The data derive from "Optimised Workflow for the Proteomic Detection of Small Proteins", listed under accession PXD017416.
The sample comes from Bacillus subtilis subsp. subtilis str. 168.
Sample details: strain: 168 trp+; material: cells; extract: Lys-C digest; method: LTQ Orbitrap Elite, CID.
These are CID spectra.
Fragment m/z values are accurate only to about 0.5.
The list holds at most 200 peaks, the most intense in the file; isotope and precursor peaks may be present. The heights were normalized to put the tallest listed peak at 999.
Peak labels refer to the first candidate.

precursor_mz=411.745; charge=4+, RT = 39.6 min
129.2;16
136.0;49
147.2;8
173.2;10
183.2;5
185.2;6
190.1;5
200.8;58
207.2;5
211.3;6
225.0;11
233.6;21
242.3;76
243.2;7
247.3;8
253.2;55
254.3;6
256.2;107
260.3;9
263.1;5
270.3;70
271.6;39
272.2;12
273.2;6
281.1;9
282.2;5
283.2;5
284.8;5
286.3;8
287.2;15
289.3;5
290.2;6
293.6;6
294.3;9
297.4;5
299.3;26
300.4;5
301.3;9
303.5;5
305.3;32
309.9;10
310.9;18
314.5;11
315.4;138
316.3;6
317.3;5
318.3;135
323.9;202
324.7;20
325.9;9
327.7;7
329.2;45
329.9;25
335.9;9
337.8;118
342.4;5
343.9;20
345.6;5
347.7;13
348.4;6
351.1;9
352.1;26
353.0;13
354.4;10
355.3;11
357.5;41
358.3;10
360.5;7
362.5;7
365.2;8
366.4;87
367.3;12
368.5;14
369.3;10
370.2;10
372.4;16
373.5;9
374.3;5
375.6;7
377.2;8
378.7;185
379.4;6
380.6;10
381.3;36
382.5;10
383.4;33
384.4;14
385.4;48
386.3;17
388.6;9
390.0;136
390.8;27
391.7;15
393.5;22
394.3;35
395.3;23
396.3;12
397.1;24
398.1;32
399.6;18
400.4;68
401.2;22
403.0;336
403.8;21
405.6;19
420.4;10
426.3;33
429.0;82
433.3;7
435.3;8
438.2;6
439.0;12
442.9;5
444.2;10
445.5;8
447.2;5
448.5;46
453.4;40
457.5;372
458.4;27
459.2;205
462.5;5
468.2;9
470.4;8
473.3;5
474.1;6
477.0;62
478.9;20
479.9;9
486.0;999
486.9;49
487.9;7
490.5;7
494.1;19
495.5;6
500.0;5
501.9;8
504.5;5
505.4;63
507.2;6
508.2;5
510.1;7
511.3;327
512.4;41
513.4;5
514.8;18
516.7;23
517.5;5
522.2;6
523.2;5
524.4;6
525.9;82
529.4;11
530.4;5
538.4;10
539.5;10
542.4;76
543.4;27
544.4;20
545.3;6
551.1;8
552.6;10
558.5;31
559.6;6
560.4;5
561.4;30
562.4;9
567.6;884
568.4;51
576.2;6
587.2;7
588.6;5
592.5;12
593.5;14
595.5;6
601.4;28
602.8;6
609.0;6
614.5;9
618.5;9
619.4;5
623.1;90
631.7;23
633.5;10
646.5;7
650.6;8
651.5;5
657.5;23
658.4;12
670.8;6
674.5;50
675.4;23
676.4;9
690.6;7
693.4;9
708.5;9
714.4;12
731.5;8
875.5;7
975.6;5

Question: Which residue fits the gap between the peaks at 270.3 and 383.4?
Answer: Delta = 113.1; match: leucine or isoleucine (L/I) (residue mass 113.1).

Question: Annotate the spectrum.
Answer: y5 = 542.4 | y7^2 +VK = 385.4 | y8^2 +S = 429.0 | y9^2 +G = 457.5 | y10^2 +G = 486.0 | y11^2 +Y = 567.6 | y11^3 = 378.7 | y13^3 +IQ = 459.2 | b2 +LR = 270.3 | b3 +I = 383.4 | b4^2 +Q = 256.2 | b5 +Y = 674.5 | b5^2 = 337.8 | y10-H2O^3 = 318.3 | b2-NH3 = 253.2 | b6^2 or b3-NH3 = 366.4 | b4 or y14^3 = 511.3 | immonium Y = 136.0 | y5 13C = 543.4 | b5 13C = 675.4

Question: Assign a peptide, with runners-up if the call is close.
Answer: LRIQYGGSVKPANIK
Match confidence: almost certain
Competing matches: n/a

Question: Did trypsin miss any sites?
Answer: Missed sites: 1, after R2.

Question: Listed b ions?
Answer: b2, b3, b4 and b5.

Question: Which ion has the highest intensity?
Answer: The ion y10^2 gives the peak at m/z 486.0; it corresponds to the last 10 residues (GGSVKPANIK), charge 2+.

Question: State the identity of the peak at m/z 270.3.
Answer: The m/z 270.3 peak is b2, meaning the first 2 residues (LR), charge 1+.